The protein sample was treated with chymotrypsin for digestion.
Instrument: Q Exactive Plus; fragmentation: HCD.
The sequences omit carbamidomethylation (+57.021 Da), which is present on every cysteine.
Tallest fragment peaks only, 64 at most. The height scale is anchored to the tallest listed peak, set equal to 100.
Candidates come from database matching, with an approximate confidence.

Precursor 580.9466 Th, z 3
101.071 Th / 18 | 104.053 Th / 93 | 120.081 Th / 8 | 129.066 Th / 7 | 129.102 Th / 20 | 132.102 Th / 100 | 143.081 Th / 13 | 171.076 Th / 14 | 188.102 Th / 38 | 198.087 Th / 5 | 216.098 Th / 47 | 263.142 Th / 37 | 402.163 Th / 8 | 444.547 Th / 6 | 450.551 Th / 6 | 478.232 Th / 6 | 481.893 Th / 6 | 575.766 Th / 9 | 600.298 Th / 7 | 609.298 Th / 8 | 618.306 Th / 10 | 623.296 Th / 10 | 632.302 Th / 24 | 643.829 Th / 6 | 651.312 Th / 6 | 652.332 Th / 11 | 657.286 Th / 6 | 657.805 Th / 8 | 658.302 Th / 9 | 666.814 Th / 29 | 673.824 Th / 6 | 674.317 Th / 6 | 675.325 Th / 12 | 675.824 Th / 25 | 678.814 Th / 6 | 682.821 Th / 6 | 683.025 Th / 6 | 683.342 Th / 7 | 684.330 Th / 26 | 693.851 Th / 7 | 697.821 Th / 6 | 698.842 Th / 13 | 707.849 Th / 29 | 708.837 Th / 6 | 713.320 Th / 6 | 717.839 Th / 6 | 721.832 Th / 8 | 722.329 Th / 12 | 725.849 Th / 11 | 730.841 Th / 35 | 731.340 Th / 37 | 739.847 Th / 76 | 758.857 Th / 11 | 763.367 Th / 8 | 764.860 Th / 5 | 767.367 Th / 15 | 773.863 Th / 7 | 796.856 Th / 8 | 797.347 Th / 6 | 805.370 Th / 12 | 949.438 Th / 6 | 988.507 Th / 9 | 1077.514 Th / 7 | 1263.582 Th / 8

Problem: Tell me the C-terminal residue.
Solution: Leucine or isoleucine, written L/I.

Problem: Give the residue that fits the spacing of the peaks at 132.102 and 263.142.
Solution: The separation is 131.040, consistent with methionine (M) at residue mass 131.040.

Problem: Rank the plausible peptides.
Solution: NTGEKTTM(+15.99)RDLSQML, probability 99%

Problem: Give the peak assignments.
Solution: 101.07 imm(Q) | 104.05 imm(M) | 132.10 y1 | 188.10 a2 | 198.09 b2-H2O | 216.10 b2 | 263.14 y2 | 402.16 b4 | 478.23 y4 | 575.77 b10(2+) | 623.30 b11-H2O(2+) | 632.30 b11(2+) | 666.81 b12-H2O(2+) | 675.82 b12(2+) | 725.85 y12-H2O(2+) | 730.84 b13-H2O(2+) | 731.34 b13-NH3(2+) | 739.85 b13(2+) | 763.37 y13(2+) | 796.86 b14-NH3(2+) | 805.37 b14(2+)